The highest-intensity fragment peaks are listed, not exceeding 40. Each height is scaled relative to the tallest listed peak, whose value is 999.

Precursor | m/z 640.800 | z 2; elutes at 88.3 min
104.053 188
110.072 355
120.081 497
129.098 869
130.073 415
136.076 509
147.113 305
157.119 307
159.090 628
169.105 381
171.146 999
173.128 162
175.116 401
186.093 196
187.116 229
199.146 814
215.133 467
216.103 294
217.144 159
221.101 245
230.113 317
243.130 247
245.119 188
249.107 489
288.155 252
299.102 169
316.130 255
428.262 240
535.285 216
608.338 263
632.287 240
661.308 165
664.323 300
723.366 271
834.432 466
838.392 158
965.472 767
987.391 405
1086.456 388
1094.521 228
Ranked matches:
  WEMGLESVSSR: 99%
Modifications: none
Elemental formula: C54H85N15O19S
Matched intensity: 26%
Bond coverage: 6 of 10
Identified fragments:
104.053 188 imm M
110.072 355 ?
120.081 497 ?
129.098 869 ?
130.073 415 ?
136.076 509 ?
147.113 305 ?
157.119 307 ?
159.090 628 imm W
169.105 381 ?
171.146 999 ?
173.128 162 ?
175.116 401 y(1)
186.093 196 ?
187.116 229 ?
199.146 814 ?
215.133 467 ?
216.103 294 ?
217.144 159 ?
221.101 245 ?
230.113 317 ?
243.130 247 ?
245.119 188 ?
249.107 489 ?
288.155 252 ?
299.102 169 ?
316.130 255 b(2)
428.262 240 ?
535.285 216 y(5)
608.338 263 ?
632.287 240 precursor-NH3(2+)
661.308 165 ?
664.323 300 y(6)
723.366 271 ?
834.432 466 y(8)
838.392 158 ?
965.472 767 y(9)
987.391 405 ?
1086.456 388 ?
1094.521 228 y(10)

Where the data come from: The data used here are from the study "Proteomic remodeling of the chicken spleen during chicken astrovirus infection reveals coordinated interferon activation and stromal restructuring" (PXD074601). Sample species: Gallus gallus. Peptides were generated by digestion with trypsin. Mass spectrometer used: Q Exactive.